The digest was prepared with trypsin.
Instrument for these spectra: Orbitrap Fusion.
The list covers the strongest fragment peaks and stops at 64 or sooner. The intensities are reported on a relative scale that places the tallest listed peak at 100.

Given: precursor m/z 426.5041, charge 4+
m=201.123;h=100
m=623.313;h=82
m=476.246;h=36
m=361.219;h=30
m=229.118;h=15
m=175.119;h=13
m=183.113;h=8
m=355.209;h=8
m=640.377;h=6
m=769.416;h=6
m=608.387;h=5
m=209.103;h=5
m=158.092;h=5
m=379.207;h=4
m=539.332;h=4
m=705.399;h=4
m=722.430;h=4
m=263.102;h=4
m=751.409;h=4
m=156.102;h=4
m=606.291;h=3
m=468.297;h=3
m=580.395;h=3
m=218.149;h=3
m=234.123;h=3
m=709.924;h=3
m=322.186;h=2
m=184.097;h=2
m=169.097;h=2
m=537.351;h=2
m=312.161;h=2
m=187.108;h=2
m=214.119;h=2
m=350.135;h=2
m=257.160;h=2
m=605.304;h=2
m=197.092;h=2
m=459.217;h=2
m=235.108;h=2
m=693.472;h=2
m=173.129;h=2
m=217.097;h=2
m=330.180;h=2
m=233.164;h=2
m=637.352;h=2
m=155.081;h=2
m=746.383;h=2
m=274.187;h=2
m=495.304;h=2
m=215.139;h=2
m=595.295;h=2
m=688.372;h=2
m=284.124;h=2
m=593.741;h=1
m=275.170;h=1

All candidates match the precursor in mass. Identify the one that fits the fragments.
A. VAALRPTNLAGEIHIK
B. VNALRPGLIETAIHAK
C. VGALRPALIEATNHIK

B, which is VNALRPGLIETAIHAK. Matched b and y ions per candidate: 1 for A, 8 for B and 0 for C.

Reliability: 99%
Assigned peaks:
197.09 → b2-NH3
201.12 → y2-NH3
214.12 → b2
218.15 → y2
257.16 → a3
322.19 → AIH internal
355.21 → y3
468.30 → y4
539.33 → y5
640.38 → y6
709.92 → y13++
751.41 → y7-H2O
769.42 → y7